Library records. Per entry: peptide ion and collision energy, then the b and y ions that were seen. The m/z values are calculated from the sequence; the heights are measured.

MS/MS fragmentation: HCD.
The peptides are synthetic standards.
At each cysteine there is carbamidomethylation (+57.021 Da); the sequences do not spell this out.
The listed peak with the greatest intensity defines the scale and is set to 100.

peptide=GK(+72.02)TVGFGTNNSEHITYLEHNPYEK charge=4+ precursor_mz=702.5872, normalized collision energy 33
{"mz": 147.113, "i": 24} y1
{"mz": 258.145, "i": 100} b2
{"mz": 276.155, "i": 13} y2
{"mz": 359.193, "i": 63} b3
{"mz": 360.190, "i": 7} b7^2
{"mz": 394.190, "i": 12} y6^2
{"mz": 439.219, "i": 6} y3
{"mz": 515.254, "i": 3} y8^2
{"mz": 515.256, "i": 3} y12^3
{"mz": 536.271, "i": 54} y4
{"mz": 647.309, "i": 6} y10^2
{"mz": 650.314, "i": 27} y5
{"mz": 663.310, "i": 8} y16^3
{"mz": 696.992, "i": 4} y17^3
{"mz": 703.851, "i": 8} y11^2
{"mz": 715.999, "i": 16} y18^3
{"mz": 765.022, "i": 6} y19^3
{"mz": 772.381, "i": 14} y12^2
{"mz": 784.029, "i": 7} y20^3
{"mz": 787.373, "i": 22} y6
{"mz": 817.052, "i": 4} y21^3
{"mz": 836.902, "i": 6} y13^2
{"mz": 880.418, "i": 20} y14^2
{"mz": 916.416, "i": 26} y7
{"mz": 937.439, "i": 21} y15^2
{"mz": 946.463, "i": 11} b17^2
{"mz": 994.461, "i": 28} y16^2
{"mz": 1029.500, "i": 20} y8
{"mz": 1044.985, "i": 14} y17^2
{"mz": 1073.495, "i": 67} y18^2
{"mz": 1147.030, "i": 8} y19^2
{"mz": 1175.540, "i": 62} y20^2
{"mz": 1192.563, "i": 10} y9
{"mz": 1293.611, "i": 33} y10
{"mz": 1406.695, "i": 11} y11
{"mz": 1543.754, "i": 6} y12

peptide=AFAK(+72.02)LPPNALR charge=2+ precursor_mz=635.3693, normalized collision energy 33
{"mz": 175.119, "i": 7} y1
{"mz": 219.113, "i": 13} b2
{"mz": 285.672, "i": 1} y5^2
{"mz": 288.203, "i": 1} y2
{"mz": 290.150, "i": 4} b3
{"mz": 334.198, "i": 7} y6^2
{"mz": 359.240, "i": 1} y3
{"mz": 473.283, "i": 1} y4
{"mz": 490.266, "i": 8} b4
{"mz": 570.336, "i": 6} y5
{"mz": 603.350, "i": 2} b5
{"mz": 667.389, "i": 100} y6
{"mz": 780.473, "i": 31} y7
{"mz": 980.589, "i": 8} y8
{"mz": 1051.626, "i": 9} y9

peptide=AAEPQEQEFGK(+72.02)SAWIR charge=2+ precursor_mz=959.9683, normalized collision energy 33
{"mz": 143.081, "i": 21} b2
{"mz": 175.119, "i": 75} y1
{"mz": 288.203, "i": 34} y2
{"mz": 369.177, "i": 21} b4
{"mz": 474.282, "i": 24} y3
{"mz": 545.319, "i": 18} y4
{"mz": 632.352, "i": 48} y5
{"mz": 824.410, "i": 67} y13^2
{"mz": 832.468, "i": 21} y6
{"mz": 889.489, "i": 100} y7
{"mz": 1036.557, "i": 89} y8
{"mz": 1165.600, "i": 87} y9
{"mz": 1293.659, "i": 80} y10
{"mz": 1422.701, "i": 95} y11
{"mz": 1647.812, "i": 31} y13

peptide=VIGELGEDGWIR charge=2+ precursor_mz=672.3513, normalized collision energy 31
{"mz": 175.119, "i": 37} y1
{"mz": 213.160, "i": 71} b2
{"mz": 270.181, "i": 20} b3
{"mz": 288.203, "i": 5} y2
{"mz": 399.224, "i": 25} b4
{"mz": 416.701, "i": 1} y7^2
{"mz": 473.243, "i": 4} y8^2
{"mz": 474.282, "i": 5} y3
{"mz": 512.308, "i": 2} b5
{"mz": 531.304, "i": 27} y4
{"mz": 566.275, "i": 1} y10^2
{"mz": 622.817, "i": 1} y11^2
{"mz": 646.331, "i": 14} y5
{"mz": 775.373, "i": 18} y6
{"mz": 813.399, "i": 2} b8
{"mz": 832.395, "i": 67} y7
{"mz": 945.479, "i": 50} y8
{"mz": 1056.500, "i": 1} b10
{"mz": 1074.521, "i": 7} y9
{"mz": 1131.543, "i": 100} y10
{"mz": 1244.627, "i": 5} y11

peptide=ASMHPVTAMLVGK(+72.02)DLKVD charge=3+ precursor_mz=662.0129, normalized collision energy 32
{"mz": 134.045, "i": 15} y1
{"mz": 159.076, "i": 6} b2
{"mz": 233.113, "i": 45} y2
{"mz": 312.152, "i": 22} b6^2
{"mz": 361.208, "i": 20} y3
{"mz": 395.221, "i": 12} y6^2
{"mz": 398.195, "i": 7} b8^2
{"mz": 423.732, "i": 2} y7^2
{"mz": 427.176, "i": 18} b4
{"mz": 463.715, "i": 6} b9^2
{"mz": 473.266, "i": 14} y8^2
{"mz": 529.808, "i": 1} y9^2
{"mz": 569.791, "i": 1} b11^2
{"mz": 589.319, "i": 31} y5
{"mz": 623.297, "i": 9} b6
{"mz": 681.371, "i": 4} y12^2
{"mz": 698.360, "i": 9} b13^2
{"mz": 724.345, "i": 16} b7
{"mz": 755.873, "i": 3} b14^2
{"mz": 789.435, "i": 12} y6
{"mz": 795.382, "i": 66} b8
{"mz": 846.457, "i": 64} y7
{"mz": 925.997, "i": 10} b17^2
{"mz": 926.422, "i": 100} b9
{"mz": 945.525, "i": 27} y8
{"mz": 1039.506, "i": 63} b10
{"mz": 1058.609, "i": 2} y9
{"mz": 1138.575, "i": 23} b11
{"mz": 1510.739, "i": 1} b14

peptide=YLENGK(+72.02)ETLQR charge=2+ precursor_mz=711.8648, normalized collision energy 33
{"mz": 175.119, "i": 42} y1
{"mz": 277.155, "i": 41} b2
{"mz": 303.178, "i": 18} y2
{"mz": 406.197, "i": 7} b3
{"mz": 416.262, "i": 13} y3
{"mz": 517.309, "i": 36} y4
{"mz": 577.262, "i": 5} b5
{"mz": 630.333, "i": 15} y10^2
{"mz": 646.352, "i": 48} y5
{"mz": 846.468, "i": 79} y6
{"mz": 903.489, "i": 61} y7
{"mz": 1017.532, "i": 80} y8
{"mz": 1146.575, "i": 100} y9
{"mz": 1259.659, "i": 12} y10

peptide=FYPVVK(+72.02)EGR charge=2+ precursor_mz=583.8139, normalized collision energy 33
{"mz": 175.119, "i": 5} y1
{"mz": 232.140, "i": 7} y2
{"mz": 311.139, "i": 6} b2
{"mz": 330.687, "i": 3} y5^2
{"mz": 361.183, "i": 7} y3
{"mz": 380.222, "i": 1} y6^2
{"mz": 408.192, "i": 1} b3
{"mz": 428.748, "i": 51} y7^2
{"mz": 510.280, "i": 2} y8^2
{"mz": 561.299, "i": 22} y4
{"mz": 606.329, "i": 1} b5
{"mz": 660.367, "i": 62} y5
{"mz": 759.436, "i": 25} y6
{"mz": 806.445, "i": 1} b6
{"mz": 856.489, "i": 100} y7

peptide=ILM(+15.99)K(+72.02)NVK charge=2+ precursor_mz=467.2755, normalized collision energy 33
{"mz": 147.113, "i": 44} y1
{"mz": 227.175, "i": 34} b2
{"mz": 246.181, "i": 5} y2
{"mz": 360.224, "i": 24} y3
{"mz": 410.733, "i": 24} y6^2
{"mz": 560.340, "i": 55} y4
{"mz": 707.376, "i": 100} y5
{"mz": 820.460, "i": 68} y6

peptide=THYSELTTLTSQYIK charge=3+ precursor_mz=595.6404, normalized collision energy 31
{"mz": 147.113, "i": 56} y1
{"mz": 239.114, "i": 60} b2
{"mz": 260.197, "i": 21} y2
{"mz": 276.163, "i": 6} y4^2
{"mz": 309.630, "i": 3} b5^2
{"mz": 366.172, "i": 9} b6^2
{"mz": 370.203, "i": 6} y6^2
{"mz": 402.177, "i": 33} b3
{"mz": 416.695, "i": 3} b7^2
{"mz": 423.260, "i": 15} y3
{"mz": 489.209, "i": 17} b4
{"mz": 523.761, "i": 6} b9^2
{"mz": 551.319, "i": 15} y4
{"mz": 574.285, "i": 3} b10^2
{"mz": 618.252, "i": 41} b5
{"mz": 638.351, "i": 41} y5
{"mz": 731.336, "i": 28} b6
{"mz": 739.398, "i": 100} y6
{"mz": 763.362, "i": 3} b13^2
{"mz": 819.904, "i": 2} b14^2
{"mz": 832.384, "i": 22} b7
{"mz": 842.433, "i": 2} y14^2
{"mz": 852.483, "i": 43} y7
{"mz": 933.431, "i": 11} b8
{"mz": 953.530, "i": 18} y8
{"mz": 1046.515, "i": 4} b9
{"mz": 1234.595, "i": 1} b11

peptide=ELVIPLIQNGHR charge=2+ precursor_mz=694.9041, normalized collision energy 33
{"mz": 175.119, "i": 5} y1
{"mz": 243.134, "i": 44} b2
{"mz": 312.178, "i": 1} y2
{"mz": 342.202, "i": 25} b3
{"mz": 362.696, "i": 1} y6^2
{"mz": 369.199, "i": 1} y3
{"mz": 419.238, "i": 1} y7^2
{"mz": 455.286, "i": 2} b4
{"mz": 467.764, "i": 17} y8^2
{"mz": 483.242, "i": 2} y4
{"mz": 524.307, "i": 5} y9^2
{"mz": 573.841, "i": 1} y10^2
{"mz": 611.301, "i": 6} y5
{"mz": 665.423, "i": 1} b6
{"mz": 724.385, "i": 8} y6
{"mz": 837.469, "i": 5} y7
{"mz": 934.522, "i": 100} y8
{"mz": 1047.606, "i": 10} y9
{"mz": 1146.674, "i": 11} y10

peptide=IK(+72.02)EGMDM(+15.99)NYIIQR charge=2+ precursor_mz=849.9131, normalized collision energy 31
{"mz": 175.119, "i": 83} y1
{"mz": 303.178, "i": 71} y2
{"mz": 314.207, "i": 100} b2
{"mz": 416.262, "i": 47} y3
{"mz": 443.250, "i": 35} b3
{"mz": 447.191, "i": 6} b7^2
{"mz": 500.271, "i": 7} b4
{"mz": 529.346, "i": 38} y4
{"mz": 642.286, "i": 10} b10^2
{"mz": 692.409, "i": 27} y5
{"mz": 746.339, "i": 8} b6
{"mz": 793.371, "i": 19} y12^2
{"mz": 806.452, "i": 25} y6
{"mz": 953.487, "i": 32} y7
{"mz": 1068.514, "i": 32} y8
{"mz": 1170.481, "i": 10} b9
{"mz": 1199.555, "i": 5} y9
{"mz": 1256.576, "i": 19} y10
{"mz": 1385.619, "i": 15} y11

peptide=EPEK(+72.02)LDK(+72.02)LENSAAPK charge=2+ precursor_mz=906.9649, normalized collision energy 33
{"mz": 147.113, "i": 18} y1
{"mz": 227.103, "i": 5} b2
{"mz": 244.166, "i": 100} y2
{"mz": 315.203, "i": 26} y3
{"mz": 386.240, "i": 8} y4
{"mz": 473.272, "i": 15} y5
{"mz": 556.261, "i": 7} b4
{"mz": 587.315, "i": 20} y6
{"mz": 669.345, "i": 6} b5
{"mz": 716.357, "i": 30} y7
{"mz": 829.441, "i": 28} y8
{"mz": 842.444, "i": 13} y14^2
{"mz": 1029.557, "i": 30} y9
{"mz": 1097.573, "i": 5} b8
{"mz": 1144.584, "i": 75} y10
{"mz": 1257.668, "i": 54} y11
{"mz": 1457.785, "i": 11} y12
{"mz": 1586.827, "i": 6} y13

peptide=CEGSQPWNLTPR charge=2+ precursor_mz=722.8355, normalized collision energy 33
{"mz": 175.119, "i": 14} y1
{"mz": 272.172, "i": 17} y2
{"mz": 290.081, "i": 24} b2
{"mz": 347.102, "i": 13} b3
{"mz": 373.219, "i": 10} y3
{"mz": 434.134, "i": 6} b4
{"mz": 442.243, "i": 3} y7^2
{"mz": 486.303, "i": 6} y4
{"mz": 562.193, "i": 3} b5
{"mz": 600.346, "i": 8} y5
{"mz": 786.426, "i": 7} y6
{"mz": 883.478, "i": 100} y7
{"mz": 1011.537, "i": 8} y8
{"mz": 1098.569, "i": 7} y9
{"mz": 1155.591, "i": 32} y10
{"mz": 1284.633, "i": 2} y11

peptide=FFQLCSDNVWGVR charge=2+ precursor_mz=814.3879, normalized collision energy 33
{"mz": 175.119, "i": 32} y1
{"mz": 274.187, "i": 4} y2
{"mz": 295.144, "i": 25} b2
{"mz": 331.209, "i": 27} y3
{"mz": 423.203, "i": 32} b3
{"mz": 517.288, "i": 28} y4
{"mz": 536.287, "i": 4} b4
{"mz": 616.357, "i": 6} y5
{"mz": 730.399, "i": 29} y6
{"mz": 845.426, "i": 14} y7
{"mz": 932.458, "i": 53} y8
{"mz": 1092.489, "i": 100} y9
{"mz": 1205.573, "i": 74} y10
{"mz": 1333.632, "i": 19} y11